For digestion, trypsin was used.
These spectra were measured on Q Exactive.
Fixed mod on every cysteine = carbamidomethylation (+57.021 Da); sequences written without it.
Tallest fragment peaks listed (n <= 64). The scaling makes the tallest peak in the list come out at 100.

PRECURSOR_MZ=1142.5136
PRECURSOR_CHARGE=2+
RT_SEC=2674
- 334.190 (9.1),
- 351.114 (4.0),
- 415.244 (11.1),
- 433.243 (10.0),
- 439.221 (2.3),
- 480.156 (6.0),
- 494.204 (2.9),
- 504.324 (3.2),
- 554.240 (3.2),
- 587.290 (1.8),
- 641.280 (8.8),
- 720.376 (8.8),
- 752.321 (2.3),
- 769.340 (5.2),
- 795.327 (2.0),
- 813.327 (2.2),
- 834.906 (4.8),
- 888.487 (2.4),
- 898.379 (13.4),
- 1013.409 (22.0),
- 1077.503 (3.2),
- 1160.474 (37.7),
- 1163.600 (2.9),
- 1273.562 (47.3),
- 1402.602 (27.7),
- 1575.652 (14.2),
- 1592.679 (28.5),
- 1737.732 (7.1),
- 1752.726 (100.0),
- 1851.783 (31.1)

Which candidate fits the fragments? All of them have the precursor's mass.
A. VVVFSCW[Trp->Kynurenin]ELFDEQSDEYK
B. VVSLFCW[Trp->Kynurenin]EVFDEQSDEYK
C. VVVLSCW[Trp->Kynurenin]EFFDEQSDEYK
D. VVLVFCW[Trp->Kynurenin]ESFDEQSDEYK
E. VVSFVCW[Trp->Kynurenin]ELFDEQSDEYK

Chosen: E (VVSFVCW[Trp->Kynurenin]ELFDEQSDEYK).

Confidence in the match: 0.90
Fragment matches: 439.221 is y3, 554.240 is y4, 641.280 is y5, 769.340 is y6, 898.379 is y7, 1013.409 is y8, 1160.474 is y9, 1273.562 is y10, 1402.602 is y11, 1592.679 is y12, 1752.726 is y13, 1851.783 is y14, 433.243 is b4, 752.321 is y6-NH3, 1575.652 is y12-NH3, 351.114 is internal-CW[Trp->Kynurenin], 480.156 is internal-CW[Trp->Kynurenin]E